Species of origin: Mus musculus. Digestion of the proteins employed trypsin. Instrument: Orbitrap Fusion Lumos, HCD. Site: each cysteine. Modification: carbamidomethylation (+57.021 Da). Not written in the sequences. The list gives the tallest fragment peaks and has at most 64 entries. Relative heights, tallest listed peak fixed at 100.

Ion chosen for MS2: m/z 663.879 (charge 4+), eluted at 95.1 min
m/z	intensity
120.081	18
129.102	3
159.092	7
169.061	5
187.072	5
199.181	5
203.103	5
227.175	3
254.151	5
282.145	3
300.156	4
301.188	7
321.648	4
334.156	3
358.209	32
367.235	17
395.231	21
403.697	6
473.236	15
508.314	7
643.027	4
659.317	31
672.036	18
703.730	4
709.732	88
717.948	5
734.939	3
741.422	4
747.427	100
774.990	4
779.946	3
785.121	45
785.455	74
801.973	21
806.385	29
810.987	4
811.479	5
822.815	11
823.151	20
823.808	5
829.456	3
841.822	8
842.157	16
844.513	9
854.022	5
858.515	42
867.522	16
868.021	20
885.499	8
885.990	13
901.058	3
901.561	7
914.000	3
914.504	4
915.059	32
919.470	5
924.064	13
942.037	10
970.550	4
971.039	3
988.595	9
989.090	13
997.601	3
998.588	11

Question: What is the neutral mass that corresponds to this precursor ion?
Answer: That works out to 2651.487 Da: (m/z − 1.00728) × 4.

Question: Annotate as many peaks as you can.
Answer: 301.188 [y3 +PGK], 358.209 [y4 +G], 473.236 [y5 +D], 659.317 [y6 +W], 806.385 [y7 +F], 403.697 [y7^2], 919.470 [y8 +L], 779.946 [y14^2], 885.990 [y16^2 +PD], 643.027 [y17^3 +R], 672.036 [y18^3 +S], 709.732 [y19^3 +L], 747.427 [y20^3 +L], 785.121 [y21^3 +L], 822.815 [y22^3 +L], 841.822 [y23^3 +G], 187.072 [b2 +EG], 300.156 [b3 +L], 867.522 [b16^2], 924.064 [b17^2 +L], 997.601 [b18^2 +F], 129.102 [y1-H2O], 321.648 [y6-NH3^2], 169.061 [b2-H2O], 282.145 [b3-H2O], 395.231 [b4-H2O], 508.314 [b5-H2O], 801.973 [b15-H2O^2], 858.515 [b16-H2O^2], 915.059 [b17-H2O^2], 988.595 [b18-H2O^2], 989.090 [b18-NH3^2], 199.181 [int. LL-CO], 227.175 [int. LL], 334.156 [int. FW], 120.081 [imm. F], 159.092 [imm. W], 785.455 [y21^3 iso1], 823.151 [y22^3 iso1], 842.157 [y23^3 iso1], 868.021 [b16^2 iso1]

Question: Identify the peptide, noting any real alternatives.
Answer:
- EGLLLLSRPDRVTIGLLFWDGPGK, very strong, 99%